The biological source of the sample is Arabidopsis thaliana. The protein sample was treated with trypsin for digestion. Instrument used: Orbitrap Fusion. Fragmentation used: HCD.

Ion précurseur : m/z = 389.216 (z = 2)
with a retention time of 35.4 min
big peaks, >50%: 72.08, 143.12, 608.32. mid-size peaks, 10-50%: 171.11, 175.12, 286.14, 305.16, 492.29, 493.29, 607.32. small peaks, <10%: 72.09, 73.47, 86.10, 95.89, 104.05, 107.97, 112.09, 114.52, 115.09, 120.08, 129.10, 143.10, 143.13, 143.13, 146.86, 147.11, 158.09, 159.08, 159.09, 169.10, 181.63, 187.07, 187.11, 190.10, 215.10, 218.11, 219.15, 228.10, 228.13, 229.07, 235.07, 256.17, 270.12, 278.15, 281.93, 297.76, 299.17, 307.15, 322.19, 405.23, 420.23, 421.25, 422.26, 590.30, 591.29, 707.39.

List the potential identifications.
AVDAVFR, 98%

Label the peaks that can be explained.
- Imm-V, 72.08
- Imm-R-NH3, 112.09
- Imm-F, 120.08
- a(2), 143.12
- y(1)-NH3, 158.09
- int DA-CO, 159.08
- b(2), 171.11
- y(1), 175.12
- int DA, 187.07
- int VD-CO, 187.11
- int VD, 215.10
- b(3), 286.14
- y(2)-NH3, 305.16
- y(2), 322.19
- y(3), 421.25
- y(4), 492.29
- y(5), 607.32

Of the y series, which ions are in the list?
y1, y2, y3, y4 and y5.

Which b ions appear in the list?
b2 and b3.

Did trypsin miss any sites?
Zero missed sites.